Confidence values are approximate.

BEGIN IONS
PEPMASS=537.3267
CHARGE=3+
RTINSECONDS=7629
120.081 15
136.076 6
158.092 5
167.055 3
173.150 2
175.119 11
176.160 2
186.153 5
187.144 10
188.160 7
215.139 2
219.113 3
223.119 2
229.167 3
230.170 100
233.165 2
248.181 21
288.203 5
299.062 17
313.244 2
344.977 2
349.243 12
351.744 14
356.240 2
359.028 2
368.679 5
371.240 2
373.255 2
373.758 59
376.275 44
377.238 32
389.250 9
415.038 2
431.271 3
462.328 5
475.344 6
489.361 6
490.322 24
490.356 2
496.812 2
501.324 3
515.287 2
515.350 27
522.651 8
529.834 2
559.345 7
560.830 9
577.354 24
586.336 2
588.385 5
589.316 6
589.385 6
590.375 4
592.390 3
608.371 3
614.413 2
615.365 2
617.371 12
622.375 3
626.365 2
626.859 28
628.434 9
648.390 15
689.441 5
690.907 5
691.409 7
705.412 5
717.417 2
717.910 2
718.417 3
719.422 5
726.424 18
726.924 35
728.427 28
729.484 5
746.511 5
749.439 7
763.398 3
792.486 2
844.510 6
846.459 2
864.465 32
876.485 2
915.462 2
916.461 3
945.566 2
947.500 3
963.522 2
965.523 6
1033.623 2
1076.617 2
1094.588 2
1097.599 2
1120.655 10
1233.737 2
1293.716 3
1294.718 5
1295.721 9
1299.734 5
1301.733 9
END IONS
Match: (+229.16)-FISATDTIRK(+229.16), probability 99%
Calculated monoisotopic mass: 1608.9605 Da
Precursor error: -1.4 ppm
Share of listed intensity explained: 55%
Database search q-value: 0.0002
Protein: Vacuolar protein sorting-associated protein 51 homolog (VPS51, Q9UID3)
Location: 115-124
Observed mass: 1608.958 Da
Peak assignments: cleaved tag 230.170 | y4++ 373.758 | y1 376.275 | b6 864.465 | b1 377.238 | y2-NH3 515.350 | b2 490.322 | b3 577.354 | b4 648.390 | immonium F 120.081 | a1 349.243 | y9++ 617.371 | y8 1120.655 | int(TI-CO) 187.144 | y3-NH3 628.434 | y8++ 560.830 | b5 749.439 | b3-H2O 559.345 | y5-NH3 844.510 | a2 462.328 | y4-NH3 729.484 | y4 746.511 | b7-H2O 947.500 | y9-H2O++ 608.371 | y5++ 431.271 | y9 1233.737 | y7 1033.623 | int(TI) 215.139 | b6-H2O 846.459 | int(TIR) 371.240

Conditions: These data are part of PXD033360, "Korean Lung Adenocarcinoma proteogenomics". The origin of the sample is Homo sapiens. Recorded for this sample: material: lung tissue; clinical group: never-smoker lung adenocarcinoma without EGFR or ALK alteration; extract: tryptic peptides, high-pH reversed-phase fraction, global proteome; fraction: 21. The peptides come from proteins digested with trypsin. Spectra from Q Exactive, fragmentation method HCD.